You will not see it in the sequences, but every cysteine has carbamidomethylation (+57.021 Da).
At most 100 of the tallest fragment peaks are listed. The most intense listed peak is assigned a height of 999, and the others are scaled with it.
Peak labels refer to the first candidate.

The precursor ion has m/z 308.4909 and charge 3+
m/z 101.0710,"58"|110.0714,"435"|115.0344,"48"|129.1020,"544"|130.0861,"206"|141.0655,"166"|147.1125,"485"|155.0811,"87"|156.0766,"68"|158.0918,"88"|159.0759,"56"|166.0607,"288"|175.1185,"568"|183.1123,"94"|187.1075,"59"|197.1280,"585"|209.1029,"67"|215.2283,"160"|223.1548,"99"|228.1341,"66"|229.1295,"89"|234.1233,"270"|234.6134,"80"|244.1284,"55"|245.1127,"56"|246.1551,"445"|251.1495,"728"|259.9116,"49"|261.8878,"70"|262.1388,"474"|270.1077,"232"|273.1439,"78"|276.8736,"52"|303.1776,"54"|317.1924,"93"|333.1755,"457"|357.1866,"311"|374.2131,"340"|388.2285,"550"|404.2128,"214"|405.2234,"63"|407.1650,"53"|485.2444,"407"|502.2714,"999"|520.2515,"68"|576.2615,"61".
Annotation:
y1: 147.1125
y2: 262.1388
y3: 333.1755
y4: 404.2128
y6: 576.2615
b2: 251.1495
b4: 405.2234
b5: 520.2515
y1-H2O: 129.1020
y1-NH3: 130.0861
y2-H2O: 244.1284
y2-NH3: 245.1127
a2: 223.1548
internal PGD: 270.1077
internal HPGD: 407.1650
imm(H): 110.0714
Match: IHPGDAADK
Confidence in the match: 99%
Chemical formula: C39H62N12O14 | Calculated monoisotopic mass: 922.4508 Da | Intensity explained: 40% | Cleavages seen: 7 of 8 | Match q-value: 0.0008 | Measured neutral mass: 922.451 Da | Order not fixed by the main ion series: I1-H2

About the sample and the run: The digesting enzyme was trypsin. For these measurements the instrument was Q Exactive HF.